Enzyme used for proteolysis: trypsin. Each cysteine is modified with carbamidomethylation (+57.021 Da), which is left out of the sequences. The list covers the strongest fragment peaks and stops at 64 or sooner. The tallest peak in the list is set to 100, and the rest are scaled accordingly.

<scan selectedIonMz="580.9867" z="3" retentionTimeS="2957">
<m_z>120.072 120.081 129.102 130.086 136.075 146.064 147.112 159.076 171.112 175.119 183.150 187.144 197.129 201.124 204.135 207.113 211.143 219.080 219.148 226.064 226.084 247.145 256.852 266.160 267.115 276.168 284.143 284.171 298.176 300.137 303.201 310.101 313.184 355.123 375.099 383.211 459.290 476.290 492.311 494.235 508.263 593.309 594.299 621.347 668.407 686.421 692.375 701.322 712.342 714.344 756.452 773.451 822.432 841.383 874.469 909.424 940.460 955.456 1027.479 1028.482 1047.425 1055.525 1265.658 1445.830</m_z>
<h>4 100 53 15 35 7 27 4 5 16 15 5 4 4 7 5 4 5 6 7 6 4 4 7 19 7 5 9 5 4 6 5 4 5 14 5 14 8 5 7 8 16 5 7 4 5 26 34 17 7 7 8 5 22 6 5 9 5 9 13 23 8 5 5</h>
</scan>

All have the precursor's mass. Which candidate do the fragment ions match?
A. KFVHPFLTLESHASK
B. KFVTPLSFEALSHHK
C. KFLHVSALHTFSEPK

Answer: B
Matched b and y ions by option: 2 for A, 11 for B and 2 for C.

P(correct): 99%
Fragment ions: 120.081 -> imm. F; 129.102 -> y(1)-H2O; 147.112 -> y(1); 692.375 -> y(6); 130.086 -> y(1)-NH3; 284.171 -> y(2); 508.263 -> y(4); 476.290 -> b(4); 1055.525 -> y(9); 773.451 -> b(7); 266.160 -> y(2)-H2O; 276.168 -> b(2); 621.347 -> y(5); 686.421 -> b(6); 298.176 -> internal-VTP; 1265.658 -> y(11); 668.407 -> b(6)-H2O